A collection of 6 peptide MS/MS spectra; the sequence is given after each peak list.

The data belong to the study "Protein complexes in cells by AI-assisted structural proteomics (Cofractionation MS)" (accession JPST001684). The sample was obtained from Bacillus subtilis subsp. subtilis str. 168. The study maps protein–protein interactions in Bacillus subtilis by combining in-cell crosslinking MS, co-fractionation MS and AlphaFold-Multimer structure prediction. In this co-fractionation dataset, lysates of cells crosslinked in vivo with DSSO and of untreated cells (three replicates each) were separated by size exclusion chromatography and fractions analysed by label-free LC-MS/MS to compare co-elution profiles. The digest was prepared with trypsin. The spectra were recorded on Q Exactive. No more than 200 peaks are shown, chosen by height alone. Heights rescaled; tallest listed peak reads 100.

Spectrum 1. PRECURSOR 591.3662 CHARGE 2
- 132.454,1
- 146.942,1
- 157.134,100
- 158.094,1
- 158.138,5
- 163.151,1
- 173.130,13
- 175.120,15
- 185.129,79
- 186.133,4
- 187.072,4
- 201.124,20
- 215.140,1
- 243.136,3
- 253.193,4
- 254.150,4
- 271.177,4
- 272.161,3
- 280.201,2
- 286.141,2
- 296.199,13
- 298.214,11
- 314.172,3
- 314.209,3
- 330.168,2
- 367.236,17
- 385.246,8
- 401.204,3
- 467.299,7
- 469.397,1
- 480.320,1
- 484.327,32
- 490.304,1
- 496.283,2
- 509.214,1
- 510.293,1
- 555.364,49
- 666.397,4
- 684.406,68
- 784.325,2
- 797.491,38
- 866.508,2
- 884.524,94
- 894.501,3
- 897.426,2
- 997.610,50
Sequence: AILSLEAPVLR [very high, 99%]
Mods: none
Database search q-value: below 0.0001
Species: Bacillus subtilis
Measured neutral mass: 1180.718 Da
Peak annotations: 175.12 y1; 484.33 y4; 555.36 y5; 684.41 y6; 797.49 y7; 884.52 y8; 997.61 y9; 185.13 b2; 298.21 b3; 385.25 b4; 158.09 y1-NH3; 271.18 y2-NH3; 467.30 y4-NH3; 666.40 y6-H2O; 866.51 y8-H2O; 490.30 y9-H2O^2; 280.20 b3-H2O; 367.24 b4-H2O; 480.32 b5-H2O; 157.13 a2; 173.13 int(LS-CO); 201.12 int(LS); 215.14 int(LE-CO); 243.14 int(LE); 296.20 int(ILS-H2O); 314.17 int(LEA); 314.21 int(ILS); 330.17 int(SLE); 401.20 int(SLEA); 158.14 a2 isotope; 186.13 b2 isotope

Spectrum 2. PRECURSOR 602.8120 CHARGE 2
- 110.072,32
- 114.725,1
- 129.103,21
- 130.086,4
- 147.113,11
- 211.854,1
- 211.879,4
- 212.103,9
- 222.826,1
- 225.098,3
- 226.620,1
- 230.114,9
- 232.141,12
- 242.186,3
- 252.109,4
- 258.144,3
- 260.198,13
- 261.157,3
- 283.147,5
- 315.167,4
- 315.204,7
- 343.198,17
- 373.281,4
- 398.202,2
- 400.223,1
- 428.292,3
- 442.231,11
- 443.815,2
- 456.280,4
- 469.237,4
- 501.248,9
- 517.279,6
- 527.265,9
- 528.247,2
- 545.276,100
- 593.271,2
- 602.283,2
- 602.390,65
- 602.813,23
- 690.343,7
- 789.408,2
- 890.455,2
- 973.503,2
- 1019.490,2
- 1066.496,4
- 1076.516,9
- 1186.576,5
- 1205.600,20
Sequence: KGETVTLEDGR [high, 90%]
Mods: none
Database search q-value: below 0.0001
Species: Bacillus subtilis
Measured neutral mass: 1203.609 Da
Peak annotations: 232.14 y2; 690.34 y6; 789.41 y7; 890.46 y8; 1019.49 y9; 1076.52 y10; 315.17 b3; 258.14 b5^2; 501.25 y9-H2O^2; 398.20 b4-H2O; 602.81 precursor^2

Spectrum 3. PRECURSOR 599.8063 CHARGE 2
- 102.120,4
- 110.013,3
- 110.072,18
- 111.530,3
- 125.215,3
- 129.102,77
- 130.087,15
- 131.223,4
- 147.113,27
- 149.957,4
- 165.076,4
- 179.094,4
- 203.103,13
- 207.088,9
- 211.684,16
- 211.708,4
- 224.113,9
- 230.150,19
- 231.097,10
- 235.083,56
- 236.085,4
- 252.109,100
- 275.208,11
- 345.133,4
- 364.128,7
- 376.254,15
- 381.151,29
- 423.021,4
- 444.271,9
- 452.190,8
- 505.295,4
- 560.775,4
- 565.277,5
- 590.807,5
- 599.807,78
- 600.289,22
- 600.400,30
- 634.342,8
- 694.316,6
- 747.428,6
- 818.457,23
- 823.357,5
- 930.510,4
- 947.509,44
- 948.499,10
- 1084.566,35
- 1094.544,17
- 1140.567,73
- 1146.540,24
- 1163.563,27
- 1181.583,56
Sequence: NHEALEETKK [very high, 99%]
Mods: none
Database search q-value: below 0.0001
Species: Bacillus subtilis
Measured neutral mass: 1197.598 Da
Peak annotations: 147.11 y1; 275.21 y2; 376.25 y3; 505.30 y4; 634.34 y5; 747.43 y6; 818.46 y7; 947.51 y8; 1084.57 y9; 252.11 b2; 381.15 b3; 452.19 b4; 565.28 b5; 694.32 b6; 823.36 b7; 129.10 y1-H2O; 130.09 y1-NH3; 235.08 b2-NH3; 364.13 b3-NH3; 224.11 a2; 590.81 precursor-H2O^2; 599.81 precursor^2; 203.10 int(ET-CO); 230.15 int(TK); 231.10 int(ET); 110.07 imm(H); 236.09 b2-NH3 isotope

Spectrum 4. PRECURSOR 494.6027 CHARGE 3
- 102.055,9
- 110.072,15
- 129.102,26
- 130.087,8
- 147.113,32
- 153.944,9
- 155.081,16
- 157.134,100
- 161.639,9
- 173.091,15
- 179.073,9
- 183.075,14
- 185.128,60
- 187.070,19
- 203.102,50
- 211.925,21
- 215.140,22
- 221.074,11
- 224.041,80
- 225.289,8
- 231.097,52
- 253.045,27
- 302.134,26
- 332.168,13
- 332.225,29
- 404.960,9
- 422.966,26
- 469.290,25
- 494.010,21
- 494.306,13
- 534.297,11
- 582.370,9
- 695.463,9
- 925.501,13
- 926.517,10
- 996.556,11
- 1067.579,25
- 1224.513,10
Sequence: LATEAADDILHGKK [very high, 99%]
Mods: none
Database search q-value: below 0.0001
Species: Bacillus subtilis
Measured neutral mass: 1480.786 Da
Peak annotations: 147.11 y1; 332.23 y3; 469.29 y4; 582.37 y5; 695.46 y6; 925.50 y8; 996.56 y9; 1067.58 y10; 534.30 y10^2; 185.13 b2; 129.10 y1-H2O; 130.09 y1-NH3; 157.13 a2; 155.08 int(AT-H2O); 173.09 int(AT); 187.07 int(AD); 203.10 int(TE-CO); 231.10 int(TE); 302.13 int(ATE); 102.06 imm(E); 110.07 imm(H)

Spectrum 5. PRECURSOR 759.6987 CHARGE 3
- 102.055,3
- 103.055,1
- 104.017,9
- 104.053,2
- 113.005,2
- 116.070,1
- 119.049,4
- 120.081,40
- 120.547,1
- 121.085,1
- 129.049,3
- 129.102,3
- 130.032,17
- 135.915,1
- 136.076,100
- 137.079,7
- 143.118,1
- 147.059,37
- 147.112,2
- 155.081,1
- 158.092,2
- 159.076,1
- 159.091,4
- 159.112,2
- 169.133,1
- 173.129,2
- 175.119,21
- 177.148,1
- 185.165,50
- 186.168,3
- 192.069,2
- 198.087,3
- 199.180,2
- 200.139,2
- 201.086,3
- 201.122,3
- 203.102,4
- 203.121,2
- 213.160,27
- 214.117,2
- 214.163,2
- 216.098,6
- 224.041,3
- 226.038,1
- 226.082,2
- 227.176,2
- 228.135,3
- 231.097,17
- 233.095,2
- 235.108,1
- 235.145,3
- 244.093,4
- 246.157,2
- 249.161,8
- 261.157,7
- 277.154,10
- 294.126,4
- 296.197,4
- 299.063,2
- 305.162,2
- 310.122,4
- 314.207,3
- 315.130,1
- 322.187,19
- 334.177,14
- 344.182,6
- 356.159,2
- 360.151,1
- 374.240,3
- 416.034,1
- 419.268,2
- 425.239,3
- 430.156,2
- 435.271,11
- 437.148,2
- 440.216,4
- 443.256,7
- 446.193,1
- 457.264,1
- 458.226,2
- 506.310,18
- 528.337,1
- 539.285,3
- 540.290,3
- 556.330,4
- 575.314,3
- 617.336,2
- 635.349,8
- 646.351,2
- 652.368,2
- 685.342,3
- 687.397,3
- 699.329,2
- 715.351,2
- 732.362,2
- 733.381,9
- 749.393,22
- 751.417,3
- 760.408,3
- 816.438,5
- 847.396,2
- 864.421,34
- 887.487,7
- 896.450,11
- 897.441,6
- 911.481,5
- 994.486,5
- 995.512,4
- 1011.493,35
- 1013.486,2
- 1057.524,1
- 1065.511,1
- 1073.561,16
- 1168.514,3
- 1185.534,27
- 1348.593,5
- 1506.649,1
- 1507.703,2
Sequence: LVTEINTGTYC[+71.0371]FDNEALFR [high, 90%]
Species: Bacillus subtilis
Measured neutral mass: 2276.074 Da
Peak annotations: 175.12 y1; 322.19 y2; 435.27 y3; 506.31 y4; 635.35 y5; 749.39 y6; 864.42 y7; 1011.49 y8; 1185.53 y9; 1348.59 y10; 213.16 b2; 314.21 b3; 556.33 b5; 158.09 y1-NH3; 305.16 y2-NH3; 617.34 y5-H2O; 732.36 y6-NH3; 847.40 y7-NH3; 1168.51 y9-NH3; 296.20 b3-H2O; 425.24 b4-H2O; 652.37 b6-H2O; 911.48 b9-H2O; 185.17 a2; 528.34 a5; 159.08 int(TG); 173.13 int(VT-CO); 198.09 int(NT-H2O); 200.14 int(IN-CO); 201.09 int(EA); 201.12 int(VT); 203.10 int(TE-CO); 216.10 int(NT); 226.08 int(NE-H2O); 228.14 int(IN); 231.10 int(TE); 244.09 int(NE); 261.16 int(LF); 315.13 int(NEA); 344.18 int(TEI); 430.16 int(DNEA); 437.15 int(C[+71.0371]FD); 458.23 int(TEIN); 102.06 imm(E); 120.08 imm(F); 136.08 imm(Y); 121.09 imm(F) isotope; 137.08 imm(Y) isotope; 186.17 a2 isotope; 214.16 b2 isotope

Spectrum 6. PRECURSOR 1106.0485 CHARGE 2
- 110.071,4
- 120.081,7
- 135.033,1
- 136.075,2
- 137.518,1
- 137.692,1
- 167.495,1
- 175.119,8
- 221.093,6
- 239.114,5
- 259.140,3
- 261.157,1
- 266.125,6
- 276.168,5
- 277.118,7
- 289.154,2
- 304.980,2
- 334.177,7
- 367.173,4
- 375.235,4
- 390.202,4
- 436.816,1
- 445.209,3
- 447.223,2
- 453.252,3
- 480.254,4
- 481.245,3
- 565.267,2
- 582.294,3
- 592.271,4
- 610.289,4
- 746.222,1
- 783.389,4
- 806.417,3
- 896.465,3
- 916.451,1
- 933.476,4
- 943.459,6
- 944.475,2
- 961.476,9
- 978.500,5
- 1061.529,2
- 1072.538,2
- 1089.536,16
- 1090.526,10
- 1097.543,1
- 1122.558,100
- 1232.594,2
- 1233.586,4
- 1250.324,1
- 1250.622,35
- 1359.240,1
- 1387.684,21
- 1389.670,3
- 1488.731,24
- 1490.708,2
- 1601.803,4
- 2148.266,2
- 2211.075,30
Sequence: YGLFEITHQPELC[+71.0371]AYVTR [high, 90%]
Species: Bacillus subtilis
Measured neutral mass: 2210.082 Da
Peak annotations: 175.12 y1; 276.17 y2; 375.24 y3; 783.39 y6; 896.47 y7; 1122.56 y9; 1250.62 y10; 1387.68 y11; 1488.73 y12; 1601.80 y13; 221.09 b2; 334.18 b3; 481.25 b4; 610.29 b5; 961.48 b8; 1089.54 b9; 259.14 y2-NH3; 1232.59 y10-H2O; 1233.59 y10-NH3; 592.27 b5-H2O; 806.42 b7-H2O; 943.46 b8-H2O; 453.25 a4; 582.29 a5; 1097.54 precursor-NH3^2; 239.11 int(TH); 266.13 int(HQ); 277.12 int(FE); 367.17 int(THQ); 390.20 int(LFE); 447.22 int(GLFE); 480.25 int(ITHQ); 110.07 imm(H); 120.08 imm(F); 136.08 imm(Y)